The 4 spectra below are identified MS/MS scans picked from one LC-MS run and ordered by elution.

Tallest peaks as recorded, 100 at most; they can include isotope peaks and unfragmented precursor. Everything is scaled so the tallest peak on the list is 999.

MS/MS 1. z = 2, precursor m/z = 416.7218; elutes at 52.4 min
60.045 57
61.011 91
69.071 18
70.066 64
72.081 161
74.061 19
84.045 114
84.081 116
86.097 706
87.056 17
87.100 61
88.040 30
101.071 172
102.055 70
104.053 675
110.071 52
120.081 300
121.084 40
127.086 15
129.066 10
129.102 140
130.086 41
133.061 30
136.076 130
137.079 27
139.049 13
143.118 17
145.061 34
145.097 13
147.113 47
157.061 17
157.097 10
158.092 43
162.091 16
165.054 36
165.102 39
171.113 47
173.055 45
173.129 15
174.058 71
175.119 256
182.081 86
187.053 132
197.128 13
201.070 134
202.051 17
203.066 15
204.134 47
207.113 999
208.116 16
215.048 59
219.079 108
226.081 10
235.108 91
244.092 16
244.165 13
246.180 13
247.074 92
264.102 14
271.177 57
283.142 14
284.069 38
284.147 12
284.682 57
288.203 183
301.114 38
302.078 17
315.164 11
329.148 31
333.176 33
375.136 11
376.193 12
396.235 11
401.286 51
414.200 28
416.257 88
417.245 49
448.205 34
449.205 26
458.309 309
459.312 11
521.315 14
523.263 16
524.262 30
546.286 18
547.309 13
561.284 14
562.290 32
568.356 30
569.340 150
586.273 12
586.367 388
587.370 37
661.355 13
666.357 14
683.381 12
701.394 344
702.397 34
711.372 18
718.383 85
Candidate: MDQGILR
Match confidence: 99%
Next best: none found
Mods: none; Chemical formula: C34H61N11O11S; Monoisotopic mass: 831.4273 Da; Neutral mass: 831.429 Da
Fragment annotation: 84.045 is imm. Q-NH3 | 86.097 is imm. L/I | 87.100 is imm. L/I isotope | 88.040 is imm. D | 101.071 is imm. Q | 104.053 is imm. M | 143.118 is GI-CO internal | 158.092 is y1-NH3 | 171.113 is GI internal | 175.119 is y1 | 219.079 is a2 | 244.092 is DQ internal | 247.074 is b2 | 271.177 is y2-NH3 | 288.203 is y2 | 301.114 is DQG internal | 375.136 is b3 | 401.286 is y3 | 414.200 is DQGI internal | 458.309 is y4 | 459.312 is y4 isotope | 569.340 is y5-NH3 | 586.367 is y5 | 587.370 is y5 isotope | 683.381 is y6-H2O | 701.394 is y6 | 702.397 is y6 isotope

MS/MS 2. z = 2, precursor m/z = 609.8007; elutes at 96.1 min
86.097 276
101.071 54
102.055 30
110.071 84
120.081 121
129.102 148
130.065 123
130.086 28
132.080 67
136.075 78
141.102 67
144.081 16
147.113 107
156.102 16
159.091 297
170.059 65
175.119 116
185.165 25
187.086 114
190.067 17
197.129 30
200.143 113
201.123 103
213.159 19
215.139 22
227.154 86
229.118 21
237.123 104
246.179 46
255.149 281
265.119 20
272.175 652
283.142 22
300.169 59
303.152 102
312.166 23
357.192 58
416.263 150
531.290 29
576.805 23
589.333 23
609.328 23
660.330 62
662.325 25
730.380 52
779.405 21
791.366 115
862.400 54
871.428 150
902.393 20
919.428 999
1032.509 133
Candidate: WIGAMEDQLR
Match confidence: 99%
Next best: none found
Mods: none; Chemical formula: C53H83N15O16S; Monoisotopic mass: 1217.5863 Da; Neutral mass: 1217.587 Da
Fragment annotation: 86.097 is imm. L/I | 101.071 is imm. Q | 102.055 is imm. E | 159.091 is imm. W | 175.119 is y1 | 272.175 is a2 | 300.169 is b2 | 357.192 is b3 | 416.263 is y3 | 531.290 is y4 | 660.330 is y5 | 791.366 is y6 | 862.400 is y7 | 902.393 is y8-NH3 | 919.428 is y8 | 1032.509 is y9

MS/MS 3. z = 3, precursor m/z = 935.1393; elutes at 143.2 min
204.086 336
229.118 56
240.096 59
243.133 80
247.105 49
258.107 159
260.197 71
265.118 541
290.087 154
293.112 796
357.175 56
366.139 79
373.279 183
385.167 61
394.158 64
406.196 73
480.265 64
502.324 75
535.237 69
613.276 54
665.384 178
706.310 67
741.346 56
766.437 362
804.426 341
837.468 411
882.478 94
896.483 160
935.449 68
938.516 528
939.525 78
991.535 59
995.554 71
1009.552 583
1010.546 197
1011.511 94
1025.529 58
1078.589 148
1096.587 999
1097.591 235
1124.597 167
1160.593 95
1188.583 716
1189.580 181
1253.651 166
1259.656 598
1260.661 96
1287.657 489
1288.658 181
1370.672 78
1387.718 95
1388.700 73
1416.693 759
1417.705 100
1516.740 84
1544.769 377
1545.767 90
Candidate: YELELRPTGEVEQYSATATYELLK
Match confidence: 99%
Next best: none found
Mods: none; Chemical formula: C126H195N29O43; Monoisotopic mass: 2802.3964 Da; Neutral mass: 2802.396 Da
Fragment annotation: 229.118 is EV internal | 240.096 is EQ-H2O internal | 243.133 is EL internal | 258.107 is EQ internal | 260.197 is y2 | 265.118 is a2 | 293.112 is b2 | 357.175 is VEQ internal | 373.279 is y3 | 385.167 is PTGE internal | 394.158 is TYE internal | 406.196 is b3 | 502.324 is y4 | 535.237 is b4 | 665.384 is y5 | 766.437 is y6 | 804.426 is b6 | 837.468 is y7 | 938.516 is y8 | 939.525 is y8 isotope | 991.535 is y9-H2O | 1009.552 is y9 | 1010.546 is y9 isotope | 1096.587 is y10 | 1097.591 is y10 isotope | 1160.593 is a10 | 1188.583 is b10 | 1189.580 is b10 isotope | 1259.656 is y11 | 1260.661 is y11 isotope | 1287.657 is b11 | 1288.658 is b11 isotope | 1370.672 is y12-NH3 | 1387.718 is y12 | 1388.700 is a12 | 1416.693 is b12 | 1417.705 is b12 isotope | 1516.740 is y13 | 1544.769 is b13 | 1545.767 is b13 isotope

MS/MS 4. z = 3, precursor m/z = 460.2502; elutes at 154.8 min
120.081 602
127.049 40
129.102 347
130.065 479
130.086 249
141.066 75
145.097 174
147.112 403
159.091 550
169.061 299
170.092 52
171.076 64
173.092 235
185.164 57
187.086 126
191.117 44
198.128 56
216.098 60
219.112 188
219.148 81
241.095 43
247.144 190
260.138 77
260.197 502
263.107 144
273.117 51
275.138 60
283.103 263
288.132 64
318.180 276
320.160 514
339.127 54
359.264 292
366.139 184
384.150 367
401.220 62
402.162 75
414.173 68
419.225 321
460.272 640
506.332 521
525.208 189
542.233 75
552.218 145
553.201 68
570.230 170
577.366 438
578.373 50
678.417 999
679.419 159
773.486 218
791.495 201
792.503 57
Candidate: EGNTWLTAFVLK
Match confidence: 99%
Next best: none found
Mods: none; Chemical formula: C65H99N15O18; Monoisotopic mass: 1377.7293 Da; Neutral mass: 1377.729 Da
Fragment annotation: 120.081 is imm. F | 129.102 is y1-H2O | 130.086 is y1-NH3 | 145.097 is TA-CO internal | 147.112 is y1 | 159.091 is imm. W | 169.061 is b2-H2O | 173.092 is TA internal | 191.117 is AF-CO internal | 216.098 is NT internal | 219.112 is AF internal | 219.148 is FV-CO internal | 247.144 is FV internal | 260.138 is TW-CO internal | 260.197 is y2 | 273.117 is a3 | 283.103 is b3-H2O | 288.132 is TW internal | 318.180 is AFV internal | 320.160 is TAF internal | 359.264 is y3 | 384.150 is b4-H2O | 401.220 is TWL internal | 402.162 is b4 | 419.225 is TAFV internal | 506.332 is y4 | 570.230 is b5-H2O | 577.366 is y5 | 578.373 is y5 isotope | 678.417 is y6 | 679.419 is y6 isotope | 773.486 is y7-H2O | 791.495 is y7 | 792.503 is y7 isotope

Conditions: Digestion: trypsin. The mass spectrometer used for acquisition was Q Exactive Plus.